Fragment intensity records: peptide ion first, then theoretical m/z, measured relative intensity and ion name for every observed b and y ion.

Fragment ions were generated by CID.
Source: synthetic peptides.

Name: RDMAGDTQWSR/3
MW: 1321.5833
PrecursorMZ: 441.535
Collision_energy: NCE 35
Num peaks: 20
175.119 8 y1
224.619 5 y3++
262.151 29 y2
272.135 5 b2
288.648 11 y4++
323.634 5 b6++
339.172 16 y5++
374.158 84 b7++
396.685 5 y6++
403.176 13 b3
448.230 100 y3
474.213 26 b4
531.234 50 b5
574.743 8 b10++
576.289 24 y4
583.748 3 y10++
646.261 24 b6
677.337 3 y5
747.309 5 b7
875.368 3 b8

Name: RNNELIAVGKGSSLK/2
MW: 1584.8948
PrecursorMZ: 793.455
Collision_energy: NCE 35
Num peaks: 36
260.197 2 y2
347.229 5 y3
385.194 4 b3
423.756 2 y9++
434.261 6 y4
455.759 3 b8++
480.298 3 y10++
491.282 30 y5
514.237 25 b4
548.317 6 b10++
576.828 7 b11++
601.361 5 y12++
619.377 7 y6
620.344 6 b12++
627.321 16 b5
658.383 11 y13++
663.860 8 b13++
676.399 52 y7
715.404 4 y14++
720.402 18 b14++
740.405 61 b6
775.467 68 y8
811.442 30 b7
846.504 28 y9
910.510 100 b8
959.588 9 y10
967.532 17 b9
1072.672 10 y11
1095.627 40 b10
1152.648 5 b11
1201.715 2 y12
1239.680 5 b12
1315.758 1 y13
1326.712 2 b13
1429.801 3 y14
1439.797 2 b14

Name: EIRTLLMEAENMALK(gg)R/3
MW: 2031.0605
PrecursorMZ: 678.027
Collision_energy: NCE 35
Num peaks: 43
200.121 1 b3++
243.134 8 b2
250.645 1 b4++
265.674 2 y3++
301.193 5 y4++
363.729 5 b6++
366.713 4 y5++
399.235 9 b3
417.257 38 y2
423.734 10 y6++
429.249 7 b7++
488.256 20 y7++
493.771 16 b8++
500.283 5 b4
523.774 18 y8++
529.289 22 b9++
530.341 69 y3
588.296 23 y9++
593.810 23 b10++
601.378 100 y4
613.367 18 b5
650.832 76 b11++
653.816 32 y10++
710.358 4 y11++
716.352 50 b12++
726.451 30 b6
732.419 44 y5
751.871 12 b13++
766.900 8 y12++
808.413 11 b14++
817.424 6 y13++
846.461 47 y6
857.491 28 b7
895.474 28 y14++
929.482 22 b15++
952.016 10 y15++
975.504 36 y7
986.534 27 b8
1046.541 8 y8
1057.571 15 b9
1175.584 4 y9
1186.614 12 b10
1300.657 5 b11

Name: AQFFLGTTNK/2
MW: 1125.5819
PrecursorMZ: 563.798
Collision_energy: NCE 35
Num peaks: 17
200.103 25 b2
261.156 5 y2
347.171 19 b3
362.203 9 y3
463.251 15 y4
464.250 7 y8++
494.240 12 b4
520.273 59 y5
528.280 6 y9++
607.324 29 b5
633.357 28 y6
664.345 8 b6
765.393 6 b7
780.425 37 y7
866.441 4 b8
927.493 100 y8
980.484 3 b9

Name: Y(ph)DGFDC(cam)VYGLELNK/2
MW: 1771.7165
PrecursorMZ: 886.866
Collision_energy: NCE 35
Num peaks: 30
261.156 3 y2
359.064 3 b2
374.240 9 y3
416.085 2 b3
418.729 2 y7++
468.263 2 y8++
503.282 23 y4
548.279 1 y9++
605.792 1 y10++
616.366 11 y5
673.388 32 y6
678.181 4 b5
679.326 7 y11++
707.837 8 y12++
765.351 6 y13++
836.451 50 y7
838.211 100 b6
935.520 13 y8
937.280 12 b7
1095.550 14 y9
1100.343 21 b8
1157.365 2 b9
1210.577 17 y10
1270.449 19 b10
1357.646 4 y11
1399.491 8 b11
1414.667 4 y12
1512.575 6 b12
1529.694 2 y13
1626.618 5 b13